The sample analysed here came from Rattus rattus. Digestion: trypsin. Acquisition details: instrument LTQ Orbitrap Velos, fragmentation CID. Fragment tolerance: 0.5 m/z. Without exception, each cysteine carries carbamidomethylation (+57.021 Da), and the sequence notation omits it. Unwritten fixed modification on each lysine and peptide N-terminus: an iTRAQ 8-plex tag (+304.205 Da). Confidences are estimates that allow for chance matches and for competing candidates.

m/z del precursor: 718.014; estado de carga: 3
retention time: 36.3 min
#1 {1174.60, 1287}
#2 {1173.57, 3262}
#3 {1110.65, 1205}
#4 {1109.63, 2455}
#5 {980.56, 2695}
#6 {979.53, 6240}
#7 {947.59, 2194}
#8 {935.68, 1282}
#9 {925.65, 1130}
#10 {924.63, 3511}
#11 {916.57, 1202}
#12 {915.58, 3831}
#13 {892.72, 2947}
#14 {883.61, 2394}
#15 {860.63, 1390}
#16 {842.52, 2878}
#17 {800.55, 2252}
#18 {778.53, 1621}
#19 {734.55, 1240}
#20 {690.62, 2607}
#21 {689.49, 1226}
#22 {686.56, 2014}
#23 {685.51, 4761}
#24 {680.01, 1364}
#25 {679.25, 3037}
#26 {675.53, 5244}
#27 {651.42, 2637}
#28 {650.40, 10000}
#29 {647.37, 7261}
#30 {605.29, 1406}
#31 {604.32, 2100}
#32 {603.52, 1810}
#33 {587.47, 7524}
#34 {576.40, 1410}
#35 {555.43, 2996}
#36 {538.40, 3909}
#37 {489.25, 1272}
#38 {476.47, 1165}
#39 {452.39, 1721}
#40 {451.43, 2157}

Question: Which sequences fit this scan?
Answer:
- FM(+15.99)DQHPEM(+15.99)DFSK | 0.99

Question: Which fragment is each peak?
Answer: 451.43 y1, 538.40 y2, 587.47 y7^2+, 603.52 b7^2+, 685.51 y3, 686.56 y3 isotope, 734.55 b9^2+, 800.55 y4, 842.52 b4, 947.59 y5, 979.53 b5, 980.56 b5 isotope, 1173.57 y7, 1174.60 y7 isotope

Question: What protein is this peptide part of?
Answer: Nuclear migration protein nudC (Nudc, Q63525, Rattus norvegicus), residues 317 to 328.